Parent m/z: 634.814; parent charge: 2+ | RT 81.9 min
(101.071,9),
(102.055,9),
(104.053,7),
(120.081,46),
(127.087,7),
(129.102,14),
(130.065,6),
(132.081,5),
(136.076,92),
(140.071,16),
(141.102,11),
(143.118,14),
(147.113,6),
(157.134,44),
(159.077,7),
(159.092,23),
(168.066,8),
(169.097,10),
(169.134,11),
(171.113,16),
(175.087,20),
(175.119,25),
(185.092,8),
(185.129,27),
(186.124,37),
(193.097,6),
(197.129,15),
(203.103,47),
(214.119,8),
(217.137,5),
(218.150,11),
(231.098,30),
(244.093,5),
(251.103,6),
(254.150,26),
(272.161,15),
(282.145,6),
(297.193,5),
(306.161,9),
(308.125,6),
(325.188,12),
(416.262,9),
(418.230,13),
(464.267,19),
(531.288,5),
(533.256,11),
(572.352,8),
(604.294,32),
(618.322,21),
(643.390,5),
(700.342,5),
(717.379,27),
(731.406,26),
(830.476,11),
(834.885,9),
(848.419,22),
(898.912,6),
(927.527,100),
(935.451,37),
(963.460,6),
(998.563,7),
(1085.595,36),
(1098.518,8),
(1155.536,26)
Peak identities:
136.076 imm Y
935.451 y9
604.294 y6
717.379 y7
1155.536 y11
848.419 y8
171.113 b2
129.102 y1-H2O
143.118 a2
418.230 y4
218.150 y2
533.256 y5
102.055 imm E
1098.518 y10
104.053 imm M
308.125 internal-GYS
147.113 y1
Match: IGYSMIADAEAK
Reliability: very high
Modifications: none; Molecular formula: C55H89N13O19S; Explained intensity: 31%; Backbone bonds with an ion: 10 of 11

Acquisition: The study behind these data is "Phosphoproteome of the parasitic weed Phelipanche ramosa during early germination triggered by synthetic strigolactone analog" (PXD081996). Sample conditions: organism: Phelipanche ramosa; material: seeds. Digest: trypsin. Data were collected with HCD fragmentation on Orbitrap Exploris 240.